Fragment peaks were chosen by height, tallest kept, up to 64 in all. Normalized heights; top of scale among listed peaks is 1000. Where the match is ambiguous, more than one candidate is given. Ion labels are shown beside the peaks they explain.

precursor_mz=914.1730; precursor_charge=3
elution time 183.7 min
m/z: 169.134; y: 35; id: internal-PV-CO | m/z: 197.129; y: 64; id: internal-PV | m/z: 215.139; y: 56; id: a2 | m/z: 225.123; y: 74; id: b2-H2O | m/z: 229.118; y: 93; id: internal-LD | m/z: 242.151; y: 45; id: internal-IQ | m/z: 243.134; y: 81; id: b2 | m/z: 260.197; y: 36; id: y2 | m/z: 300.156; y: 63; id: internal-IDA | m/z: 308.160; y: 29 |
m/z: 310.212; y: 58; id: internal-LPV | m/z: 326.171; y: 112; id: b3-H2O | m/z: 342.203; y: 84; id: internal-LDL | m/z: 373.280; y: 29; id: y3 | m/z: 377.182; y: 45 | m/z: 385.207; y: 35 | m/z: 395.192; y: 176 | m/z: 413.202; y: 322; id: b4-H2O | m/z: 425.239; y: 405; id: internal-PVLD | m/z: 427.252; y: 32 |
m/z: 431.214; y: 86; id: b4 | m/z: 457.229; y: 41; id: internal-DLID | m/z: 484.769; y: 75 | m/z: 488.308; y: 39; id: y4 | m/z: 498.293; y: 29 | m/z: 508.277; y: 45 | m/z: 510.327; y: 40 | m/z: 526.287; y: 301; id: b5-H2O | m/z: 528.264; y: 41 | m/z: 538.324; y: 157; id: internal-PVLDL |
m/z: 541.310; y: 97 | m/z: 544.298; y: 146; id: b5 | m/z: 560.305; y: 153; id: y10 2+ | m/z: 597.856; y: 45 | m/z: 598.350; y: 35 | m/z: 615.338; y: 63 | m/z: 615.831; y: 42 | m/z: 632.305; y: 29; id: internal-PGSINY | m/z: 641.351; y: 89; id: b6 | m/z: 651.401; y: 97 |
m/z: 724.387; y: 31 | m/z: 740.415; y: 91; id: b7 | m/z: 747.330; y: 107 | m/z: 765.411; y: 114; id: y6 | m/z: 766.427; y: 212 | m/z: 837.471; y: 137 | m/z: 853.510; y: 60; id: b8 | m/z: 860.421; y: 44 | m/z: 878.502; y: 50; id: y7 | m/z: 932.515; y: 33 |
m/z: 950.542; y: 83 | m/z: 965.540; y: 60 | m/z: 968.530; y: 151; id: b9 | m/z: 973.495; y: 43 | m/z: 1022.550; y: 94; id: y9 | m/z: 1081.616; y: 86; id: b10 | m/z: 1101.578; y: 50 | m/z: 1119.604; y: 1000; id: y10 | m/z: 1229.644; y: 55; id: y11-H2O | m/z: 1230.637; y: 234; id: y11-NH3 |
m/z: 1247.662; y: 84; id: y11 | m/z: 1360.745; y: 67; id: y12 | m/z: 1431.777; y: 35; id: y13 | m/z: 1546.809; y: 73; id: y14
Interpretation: [+42.0106]-ISTSLPVLDLIDAIQPGSINYDLLK
Confidence: near certain
Other contenders: none
PTMs: acetylation on the N-terminus | Error: +0.9 ppm | Protein's organism: Homo sapiens | Precursor neutral mass: 2739.497 Da | Order not shown by the fragments: I1-S2, T3-S4, G17-S18, N20-Y21, L24-K25

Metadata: The sample originates from Homo sapiens. The sample: material: monocyte culture supernatant (secretome); method: SDS-PAGE in-gel digest, nanoLC-MS/MS Q Exactive HCD, label-free. The digest was prepared with trypsin. The peptide ions were fragmented by HCD.